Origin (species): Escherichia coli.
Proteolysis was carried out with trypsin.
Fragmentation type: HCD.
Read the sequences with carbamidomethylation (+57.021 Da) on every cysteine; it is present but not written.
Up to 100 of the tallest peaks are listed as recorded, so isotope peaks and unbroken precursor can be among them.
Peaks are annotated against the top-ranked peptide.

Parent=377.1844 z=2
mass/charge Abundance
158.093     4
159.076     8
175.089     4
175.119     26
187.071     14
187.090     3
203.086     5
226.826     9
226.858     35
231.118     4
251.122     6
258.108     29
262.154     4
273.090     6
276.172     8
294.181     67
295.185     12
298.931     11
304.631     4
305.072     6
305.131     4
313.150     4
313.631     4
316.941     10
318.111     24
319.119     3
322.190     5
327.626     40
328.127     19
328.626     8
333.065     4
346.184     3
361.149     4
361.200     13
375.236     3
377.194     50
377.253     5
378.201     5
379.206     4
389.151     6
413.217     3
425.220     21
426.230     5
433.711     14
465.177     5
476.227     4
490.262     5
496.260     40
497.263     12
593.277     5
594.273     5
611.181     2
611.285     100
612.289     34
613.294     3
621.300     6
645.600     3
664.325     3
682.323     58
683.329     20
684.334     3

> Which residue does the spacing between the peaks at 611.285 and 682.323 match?
Subtraction gives 71.038, which matches the residue mass of alanine (A) (71.037).

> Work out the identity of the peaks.
y2 +FK = 294.181; y3 +M = 425.220; y4 +A = 496.260; y5 +D = 611.285; y6 +A = 682.323; b3 +AAD = 258.108; y2-H2O = 276.172; y5-H2O = 593.277; int(AD-CO) = 159.076; int(AM-CO) = 175.089; int(AD) = 187.071; int(AM) = 203.086; int(DAM) = 318.111; int(ADAM) = 389.151; int(DAMF) = 465.177; y2 iso1 = 295.185; y4 iso1 = 497.263; y5 iso1 = 612.289; y5 iso2 = 613.294; y6 iso1 = 683.329; y6 iso2 = 684.334

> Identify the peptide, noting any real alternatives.
AADAMFK 99%

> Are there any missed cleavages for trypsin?
No missed sites.

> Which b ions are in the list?
b3.

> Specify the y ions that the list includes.
y2, y3, y4, y5 and y6.

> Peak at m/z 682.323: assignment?
The peak at m/z 682.323 is the ion y6, which here means the last 6 residues (ADAMFK), charge 1+.